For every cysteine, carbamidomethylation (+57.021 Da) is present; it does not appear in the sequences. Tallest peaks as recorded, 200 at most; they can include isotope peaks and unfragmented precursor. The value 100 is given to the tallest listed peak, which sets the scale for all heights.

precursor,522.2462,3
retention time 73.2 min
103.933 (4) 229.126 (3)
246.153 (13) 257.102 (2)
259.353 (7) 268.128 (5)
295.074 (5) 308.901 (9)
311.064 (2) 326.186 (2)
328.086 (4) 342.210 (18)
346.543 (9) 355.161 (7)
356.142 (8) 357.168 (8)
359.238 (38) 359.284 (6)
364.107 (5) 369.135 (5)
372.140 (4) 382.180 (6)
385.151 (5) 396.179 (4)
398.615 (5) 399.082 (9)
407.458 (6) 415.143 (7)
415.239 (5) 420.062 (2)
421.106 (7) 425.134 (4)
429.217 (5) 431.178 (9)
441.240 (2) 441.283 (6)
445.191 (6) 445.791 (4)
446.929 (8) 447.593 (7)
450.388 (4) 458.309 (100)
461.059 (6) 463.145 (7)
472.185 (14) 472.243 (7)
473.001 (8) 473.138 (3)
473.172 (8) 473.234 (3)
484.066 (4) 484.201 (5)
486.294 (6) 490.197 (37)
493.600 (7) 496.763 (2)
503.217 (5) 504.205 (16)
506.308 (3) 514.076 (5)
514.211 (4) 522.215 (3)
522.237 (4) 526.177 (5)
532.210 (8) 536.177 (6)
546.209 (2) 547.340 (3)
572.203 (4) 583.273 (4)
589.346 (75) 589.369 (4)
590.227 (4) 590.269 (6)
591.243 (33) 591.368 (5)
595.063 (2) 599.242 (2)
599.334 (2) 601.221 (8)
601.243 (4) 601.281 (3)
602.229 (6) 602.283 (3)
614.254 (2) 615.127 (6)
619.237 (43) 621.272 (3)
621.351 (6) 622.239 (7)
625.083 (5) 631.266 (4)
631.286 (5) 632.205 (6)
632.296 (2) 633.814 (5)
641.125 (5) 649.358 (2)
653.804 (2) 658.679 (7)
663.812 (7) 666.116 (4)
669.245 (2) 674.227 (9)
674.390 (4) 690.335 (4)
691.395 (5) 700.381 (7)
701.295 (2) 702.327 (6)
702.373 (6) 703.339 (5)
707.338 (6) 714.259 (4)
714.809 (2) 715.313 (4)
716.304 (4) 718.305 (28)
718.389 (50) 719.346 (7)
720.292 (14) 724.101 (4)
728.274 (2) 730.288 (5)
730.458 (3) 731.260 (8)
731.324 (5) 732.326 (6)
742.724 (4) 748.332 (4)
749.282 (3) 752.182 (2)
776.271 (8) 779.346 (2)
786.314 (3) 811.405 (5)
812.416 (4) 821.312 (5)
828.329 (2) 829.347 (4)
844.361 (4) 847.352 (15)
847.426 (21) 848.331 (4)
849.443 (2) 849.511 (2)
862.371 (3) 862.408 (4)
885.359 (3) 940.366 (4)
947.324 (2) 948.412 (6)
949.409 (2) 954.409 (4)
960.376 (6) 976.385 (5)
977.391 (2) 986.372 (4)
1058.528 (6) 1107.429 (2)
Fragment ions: 229.126 (y2-NH3), 246.153 (y2), 342.210 (y3-NH3), 359.238 (y3), 415.239 (int(MVLA)), 441.283 (y4-NH3), 458.309 (y4), 472.185 (b4-H2O), 473.172 (b4-NH3), 490.197 (b4), 589.346 (y5), 591.243 (a5), 601.221 (b5-H2O), 602.229 (b5-H2O isotope), 619.237 (b5), 700.381 (y6-H2O), 718.305 (b6), 718.389 (y6), 829.347 (b7-H2O), 847.352 (b7), 847.426 (y7), 976.385 (b8), 977.391 (b8 isotope), 1058.528 (y9-NH3), 1107.429 (b9)
Likeliest peptide: DMKDEVEEMVLAR
Chance of being right: 0.99
Mods: none; Molecular formula: C64H109N17O24S2; Calculated monoisotopic mass: 1563.7273 Da; Mass error: -6.7 ppm; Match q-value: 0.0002; Residues the ladder does not order: D1-D4, A12-R13

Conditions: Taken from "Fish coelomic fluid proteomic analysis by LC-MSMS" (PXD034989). The protease used was trypsin. Spectrometer: timsTOF Pro.